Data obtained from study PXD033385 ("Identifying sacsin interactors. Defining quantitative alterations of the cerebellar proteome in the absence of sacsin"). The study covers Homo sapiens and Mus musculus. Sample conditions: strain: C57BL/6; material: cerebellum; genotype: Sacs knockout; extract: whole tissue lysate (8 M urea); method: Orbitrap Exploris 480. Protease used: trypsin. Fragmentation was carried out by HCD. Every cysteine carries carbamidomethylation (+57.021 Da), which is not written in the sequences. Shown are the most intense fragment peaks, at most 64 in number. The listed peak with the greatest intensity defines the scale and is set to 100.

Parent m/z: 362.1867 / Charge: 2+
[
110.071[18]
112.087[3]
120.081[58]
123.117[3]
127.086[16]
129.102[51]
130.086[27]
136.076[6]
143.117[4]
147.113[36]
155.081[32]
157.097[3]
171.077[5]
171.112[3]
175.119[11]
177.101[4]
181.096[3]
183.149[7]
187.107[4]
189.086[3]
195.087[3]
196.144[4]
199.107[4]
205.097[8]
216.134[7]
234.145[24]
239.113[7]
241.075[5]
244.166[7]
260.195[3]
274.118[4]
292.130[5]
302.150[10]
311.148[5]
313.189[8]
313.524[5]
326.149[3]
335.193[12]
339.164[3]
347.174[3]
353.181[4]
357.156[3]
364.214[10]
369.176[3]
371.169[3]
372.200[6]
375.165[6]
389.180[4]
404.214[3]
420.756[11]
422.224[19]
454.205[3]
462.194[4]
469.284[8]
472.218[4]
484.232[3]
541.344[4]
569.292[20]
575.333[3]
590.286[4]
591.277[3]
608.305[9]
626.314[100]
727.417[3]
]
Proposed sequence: PGFSTSK
Est. probability: 0.99
Mass error: -1.5 ppm; Cleavages seen: 6 of 6; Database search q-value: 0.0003; Measured neutral mass: 722.359 Da; Order taken from the database: none
Fragment assignments:
* 147.113 = y(1)
* 234.145 = y(2)
* 335.193 = y(3)
* 422.224 = y(4)
* 569.292 = y(5)
* 626.314 = y(6)
* 155.081 = b(2)
* 302.150 = b(3)
* 389.180 = b(4)
* 129.102 = y(1)-18
* 130.086 = y(1)-17
* 216.134 = y(2)-18
* 404.214 = y(4)-18
* 608.305 = y(6)-18
* 371.169 = b(4)-18
* 472.218 = b(5)-18
* 127.086 = a(2)
* 353.181 = parent-18^2
* 171.077 = internal-ST-18
* 177.101 = internal-GF-28
* 189.086 = internal-ST
* 205.097 = internal-GF
* 274.118 = internal-GFS-18
* 292.130 = internal-GFS
* 120.081 = Imm-F